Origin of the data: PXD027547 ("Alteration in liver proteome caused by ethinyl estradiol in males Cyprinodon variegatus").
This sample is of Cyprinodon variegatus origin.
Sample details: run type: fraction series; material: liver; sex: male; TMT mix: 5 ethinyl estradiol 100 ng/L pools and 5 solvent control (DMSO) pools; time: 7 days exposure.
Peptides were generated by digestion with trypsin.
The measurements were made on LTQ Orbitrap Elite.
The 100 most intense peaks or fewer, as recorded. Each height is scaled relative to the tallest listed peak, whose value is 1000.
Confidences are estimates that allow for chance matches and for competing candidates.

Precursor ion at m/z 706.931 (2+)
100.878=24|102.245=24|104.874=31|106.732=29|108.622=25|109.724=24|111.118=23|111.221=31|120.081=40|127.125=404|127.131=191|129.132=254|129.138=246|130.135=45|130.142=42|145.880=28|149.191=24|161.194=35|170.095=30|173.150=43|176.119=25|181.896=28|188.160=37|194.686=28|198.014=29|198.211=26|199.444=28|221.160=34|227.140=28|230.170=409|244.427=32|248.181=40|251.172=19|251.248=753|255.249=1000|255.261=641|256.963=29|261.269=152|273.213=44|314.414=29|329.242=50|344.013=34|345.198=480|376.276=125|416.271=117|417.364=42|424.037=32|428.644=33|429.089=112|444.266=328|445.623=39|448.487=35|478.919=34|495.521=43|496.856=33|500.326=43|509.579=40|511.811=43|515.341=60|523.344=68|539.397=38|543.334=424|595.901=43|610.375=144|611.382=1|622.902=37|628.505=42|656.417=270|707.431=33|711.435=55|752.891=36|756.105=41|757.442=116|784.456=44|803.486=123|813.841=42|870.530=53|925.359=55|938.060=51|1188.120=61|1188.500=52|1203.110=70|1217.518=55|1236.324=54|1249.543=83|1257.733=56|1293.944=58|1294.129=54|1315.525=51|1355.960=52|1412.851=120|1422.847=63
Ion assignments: 376.276 (y1); 523.344 (y2); 610.375 (y3); 757.442 (y4); 870.530 (y5); 345.198 (b1); 444.266 (b2); 543.334 (b3); 656.417 (b4); 803.486 (b5); 416.271 (a2); 515.341 (a3); 1412.851 (prec); 120.081 (Imm-F); 230.170 (whole tag); 127.125 (tag reporter); 127.131 (tag reporter); 129.132 (tag reporter); 129.138 (tag reporter); 130.135 (tag reporter); 130.142 (tag reporter); 611.382 (y3 M+1)
Interpretation: (+229.16)-DVVLFSFK(+229.16)
Conf.: secure, 99%
PTMs: a TMT 6/10/11-plex tag on the N-terminus and a TMT 6/10/11-plex tag on K8
Monoisotopic mass: 1411.8481 Da
Explained intensity: 44%
Bond coverage: 7 of 7
Order not fixed by the main ion series: none